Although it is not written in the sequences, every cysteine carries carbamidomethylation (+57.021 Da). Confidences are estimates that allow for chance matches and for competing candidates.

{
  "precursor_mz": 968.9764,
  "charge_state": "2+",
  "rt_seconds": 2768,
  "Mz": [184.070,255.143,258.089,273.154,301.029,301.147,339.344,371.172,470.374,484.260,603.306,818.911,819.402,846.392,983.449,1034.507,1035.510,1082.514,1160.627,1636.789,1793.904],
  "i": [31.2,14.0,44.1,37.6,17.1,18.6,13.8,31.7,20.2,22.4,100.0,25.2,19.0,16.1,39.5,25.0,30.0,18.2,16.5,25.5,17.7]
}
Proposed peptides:
#1 GSGVPCLLAVHQDPSGNTK	0.90
Calculated monoisotopic mass: 1935.9473 Da
Backbone bonds with an ion: 5 of 18
Source protein: Ketol-acid reductoisomerase (NADP(+)) (ilvC, A0A0K2G8M2)
Protein's organism: Nitrospira moscoviensis
Observed mass: 1935.938 Da
Labelled peaks: b3-18 at 184.07; int PC at 258.09; a4 at 273.15; b4 at 301.15; int PCL at 371.17; int PCLL at 484.26; y6 at 603.31; y15^2+ at 818.91; y8 at 846.39; y9 at 983.45; y10 at 1082.51; y15 at 1636.79

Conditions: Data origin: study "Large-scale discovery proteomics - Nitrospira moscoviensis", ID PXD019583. The material is from Nitrospira moscoviensis. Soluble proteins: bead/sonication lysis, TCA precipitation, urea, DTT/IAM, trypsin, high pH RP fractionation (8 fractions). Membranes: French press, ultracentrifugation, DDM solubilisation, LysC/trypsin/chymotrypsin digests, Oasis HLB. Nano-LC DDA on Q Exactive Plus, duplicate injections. Conditions of this sample: run type: fraction series; strain: M-1; genome: NZ_CP011801.1; material: cells; medium: NOB mineral salts medium with nitrite; setting: membrane bioreactor, steady state; extract: soluble protein fraction, high pH reversed-phase fractionated; fraction: high pH fraction 4. Proteolysis was carried out with trypsin.